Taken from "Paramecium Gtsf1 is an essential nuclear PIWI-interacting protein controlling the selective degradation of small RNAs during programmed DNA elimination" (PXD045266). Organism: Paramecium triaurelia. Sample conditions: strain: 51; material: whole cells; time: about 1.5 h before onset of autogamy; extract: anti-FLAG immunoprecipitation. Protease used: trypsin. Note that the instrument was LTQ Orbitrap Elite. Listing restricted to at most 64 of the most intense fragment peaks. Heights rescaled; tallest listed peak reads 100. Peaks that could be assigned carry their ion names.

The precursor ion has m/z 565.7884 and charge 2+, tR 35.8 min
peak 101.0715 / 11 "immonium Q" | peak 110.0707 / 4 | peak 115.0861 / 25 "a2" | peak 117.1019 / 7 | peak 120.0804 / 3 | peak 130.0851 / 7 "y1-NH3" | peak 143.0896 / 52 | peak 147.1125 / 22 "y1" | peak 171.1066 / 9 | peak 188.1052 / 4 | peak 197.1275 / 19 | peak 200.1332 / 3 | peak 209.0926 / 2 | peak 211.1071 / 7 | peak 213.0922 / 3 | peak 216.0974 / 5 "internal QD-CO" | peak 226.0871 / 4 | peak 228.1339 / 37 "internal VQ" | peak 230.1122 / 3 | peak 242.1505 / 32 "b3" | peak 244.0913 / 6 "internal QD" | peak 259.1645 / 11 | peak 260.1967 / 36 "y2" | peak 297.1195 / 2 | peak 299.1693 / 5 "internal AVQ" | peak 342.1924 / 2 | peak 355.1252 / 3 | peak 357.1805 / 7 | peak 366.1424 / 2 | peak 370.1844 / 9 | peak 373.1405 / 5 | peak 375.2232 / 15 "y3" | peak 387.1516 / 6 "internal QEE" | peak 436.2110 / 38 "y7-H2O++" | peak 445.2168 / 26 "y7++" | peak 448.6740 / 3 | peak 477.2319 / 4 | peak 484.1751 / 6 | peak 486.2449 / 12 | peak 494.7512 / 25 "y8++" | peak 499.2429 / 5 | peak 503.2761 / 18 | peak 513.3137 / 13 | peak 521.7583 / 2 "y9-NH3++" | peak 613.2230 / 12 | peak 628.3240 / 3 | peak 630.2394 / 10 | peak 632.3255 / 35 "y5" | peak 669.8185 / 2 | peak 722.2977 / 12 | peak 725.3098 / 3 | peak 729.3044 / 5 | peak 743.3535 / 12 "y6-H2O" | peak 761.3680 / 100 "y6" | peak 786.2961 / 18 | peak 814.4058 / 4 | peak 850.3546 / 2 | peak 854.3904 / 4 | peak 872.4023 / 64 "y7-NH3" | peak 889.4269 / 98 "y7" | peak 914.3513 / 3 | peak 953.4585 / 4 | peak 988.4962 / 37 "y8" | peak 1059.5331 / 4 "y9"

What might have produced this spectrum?
AAVQEEQDIK
Reliability: 0.99

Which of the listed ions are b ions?
b3.

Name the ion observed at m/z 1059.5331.
m/z 1059.5331 is identified as y9, representing the last 9 residues (AVQEEQDIK), charge 1+.

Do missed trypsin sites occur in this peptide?
It has none.

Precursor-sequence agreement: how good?
The expected m/z is 565.7880, making the error +0.6 ppm.